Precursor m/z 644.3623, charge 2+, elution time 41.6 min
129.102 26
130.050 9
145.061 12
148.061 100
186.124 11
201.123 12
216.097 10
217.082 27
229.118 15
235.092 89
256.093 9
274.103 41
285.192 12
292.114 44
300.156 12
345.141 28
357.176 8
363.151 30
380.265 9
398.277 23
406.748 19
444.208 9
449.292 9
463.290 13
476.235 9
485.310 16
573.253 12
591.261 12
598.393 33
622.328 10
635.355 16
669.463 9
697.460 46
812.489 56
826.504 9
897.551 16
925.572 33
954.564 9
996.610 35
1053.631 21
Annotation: 148.06 is y1 | 235.09 is y2 | 292.11 is y3 | 363.15 is y4 | 476.24 is y5 | 591.26 is y6 | 285.19 is b3 | 398.28 is b4 | 485.31 is b5 | 598.39 is b6 | 697.46 is b7 | 812.49 is b8 | 406.75 is b8^2+ | 925.57 is b9 | 463.29 is b9^2+ | 996.61 is b10 | 1053.63 is b11 | 130.05 is y1-H2O | 217.08 is y2-H2O | 274.10 is y3-H2O | 345.14 is y4-H2O | 573.25 is y6-H2O | 380.27 is b4-H2O | 129.10 is a2 | 669.46 is a7 | 635.36 is prec-H2O^2+ | 145.06 is int(GS) | 186.12 is int(GK) | 201.12 is int(LS) | 216.10 is int(AGS) | 229.12 is int(DL) | 300.16 is int(DLA) | 357.18 is int(DLAG)
Ranking:
#1 VGKLSLVDLAGSE (near certain)
PTMs: none
Elemental formula: C56H98N14O20
Precursor mass error: +1.4 ppm
Explained intensity: 92%
Bonds covered: 10 of 12
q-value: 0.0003
Observed mass: 1286.710 Da
Cleavage: one end was not made by the enzyme

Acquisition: Instrument: Orbitrap Fusion ETD (fragmentation by HCD). Origin: chemical peptide synthesis.